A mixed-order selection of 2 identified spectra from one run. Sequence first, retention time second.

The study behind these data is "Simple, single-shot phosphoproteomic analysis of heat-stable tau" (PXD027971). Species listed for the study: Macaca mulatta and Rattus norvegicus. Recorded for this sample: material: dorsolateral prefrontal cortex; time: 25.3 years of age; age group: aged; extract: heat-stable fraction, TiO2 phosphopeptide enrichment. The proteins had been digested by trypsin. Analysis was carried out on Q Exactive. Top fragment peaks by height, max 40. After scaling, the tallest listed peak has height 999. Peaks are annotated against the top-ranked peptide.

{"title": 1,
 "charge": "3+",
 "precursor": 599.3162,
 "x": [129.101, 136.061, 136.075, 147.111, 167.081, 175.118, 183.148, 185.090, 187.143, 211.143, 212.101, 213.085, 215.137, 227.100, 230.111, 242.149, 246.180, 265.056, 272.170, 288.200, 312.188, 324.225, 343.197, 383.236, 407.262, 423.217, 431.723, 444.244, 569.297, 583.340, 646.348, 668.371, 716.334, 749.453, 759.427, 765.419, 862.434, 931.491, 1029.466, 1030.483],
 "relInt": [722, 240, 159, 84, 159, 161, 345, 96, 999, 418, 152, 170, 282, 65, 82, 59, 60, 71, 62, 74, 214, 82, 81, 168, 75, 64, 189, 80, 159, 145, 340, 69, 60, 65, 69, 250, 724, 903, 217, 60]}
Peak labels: y1 (147.111), y2 (246.180), y3 (383.236), y5 (569.297), y6 (668.371), y7 (765.419), y9 (1029.466), b2 (215.137), b3 (343.197), b4 (444.244), y1-H2O (129.101), y9-H3PO4 (931.491), b7-H2O (749.453), a2 (187.143), PL-CO internal (183.148), PL internal (211.143), QT-H2O internal (212.101), QT internal (230.111), LQ internal (242.149), PS[+79.9663] internal (265.056), TPL internal (312.188), PLL internal (324.225)
Proposed sequence: TLQTPLLPS[+79.9663]PVADHVK
Confidence in the match: 99%
Other candidates: none close
Recorded at 119.4 min

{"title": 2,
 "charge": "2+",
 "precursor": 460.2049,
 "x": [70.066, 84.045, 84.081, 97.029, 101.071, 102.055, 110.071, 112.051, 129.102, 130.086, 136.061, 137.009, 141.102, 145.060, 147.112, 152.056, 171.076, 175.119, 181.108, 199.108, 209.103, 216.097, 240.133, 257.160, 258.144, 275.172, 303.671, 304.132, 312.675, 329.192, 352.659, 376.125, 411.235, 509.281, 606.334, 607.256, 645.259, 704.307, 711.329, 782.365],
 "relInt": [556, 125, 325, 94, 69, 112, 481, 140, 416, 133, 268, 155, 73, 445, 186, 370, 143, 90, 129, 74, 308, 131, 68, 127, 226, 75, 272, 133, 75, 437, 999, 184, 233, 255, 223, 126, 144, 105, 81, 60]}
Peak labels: y1 (175.119), y3 (329.192), y5 (607.256), y5(2+) (304.132), y6 (704.307), y6(2+) (352.659), b2 (145.060), b3 (216.097), y5-H3PO4 (509.281), y6-H3PO4 (606.334), y6-H3PO4(2+) (303.671), PPT[+79.9663] internal (376.125), P immonium (70.066)
Proposed sequence: SGAPPT[+79.9663]PGR
Confidence in the match: 99%
Other candidates: none close
Recorded at 28.9 min